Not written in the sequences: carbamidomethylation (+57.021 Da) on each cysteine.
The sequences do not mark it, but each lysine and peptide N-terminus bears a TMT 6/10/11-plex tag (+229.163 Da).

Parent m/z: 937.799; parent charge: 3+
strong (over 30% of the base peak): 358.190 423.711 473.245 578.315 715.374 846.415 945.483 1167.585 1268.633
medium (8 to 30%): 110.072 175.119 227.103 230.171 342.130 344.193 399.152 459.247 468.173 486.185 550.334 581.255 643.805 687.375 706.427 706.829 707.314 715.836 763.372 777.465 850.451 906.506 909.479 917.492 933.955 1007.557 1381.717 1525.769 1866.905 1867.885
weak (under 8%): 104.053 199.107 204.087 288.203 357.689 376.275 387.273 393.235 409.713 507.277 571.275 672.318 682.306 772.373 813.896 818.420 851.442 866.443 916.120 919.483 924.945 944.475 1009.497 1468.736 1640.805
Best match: YNAHMVPEDGSLTCTEAGVYVLR
Confidence: 99%
Close rivals: n/a
PTMs: only the fixed ones | Chemical formula: C119[13C]4H192N31[15N]O39S2 | Monoisotopic mass: 2810.3570 Da | Bond coverage: 20 of 22 | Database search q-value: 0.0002
Assigned peaks: imm M (104.053) | imm H (110.072) | y1 (175.119) | int. PE-CO (199.107) | int. PE (227.103) | tag ion (230.171) | y2 (288.203) | int. PED (342.130) | b4^2+ (358.190) | y3 (387.273) | b1 (393.235) | int. PEDG (399.152) | b5^2+ (423.711) | b6^2+ (473.245) | int. PEDGS (486.185) | b2 (507.277) | y4 (550.334) | b3 (578.315) | b9^2+ (643.805) | b10^2+ (672.318) | a4 (687.375) | y6 (706.427) | b11-H2O^2+ (706.829) | b11-NH3^2+ (707.314) | b4 (715.374) | b11^2+ (715.836) | b12-H2O^2+ (763.372) | b12^2+ (772.373) | y7 (777.465) | b13-H2O^2+ (813.896) | a5 (818.420) | b5 (846.415) | y8 (906.506) | a6 (917.492) | y17-H2O^2+ (924.945) | y17^2+ (933.955) | b6 (945.483) | y9 (1007.557) | y10 (1167.585) | y11 (1268.633) | y12 (1381.717) | y14 (1525.769) | y15 (1640.805) | y17 (1866.905)

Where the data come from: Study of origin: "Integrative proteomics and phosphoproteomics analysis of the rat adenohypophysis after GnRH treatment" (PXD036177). In terms of species, the sample is from Rattus norvegicus. Sample details: material: adenohypophysis; multiplexed conditions: negative control and GnRH (gonadorelin) treated. Enzyme used for proteolysis: trypsin. For these measurements the instrument was Q Exactive HF and fragmentation was done by HCD.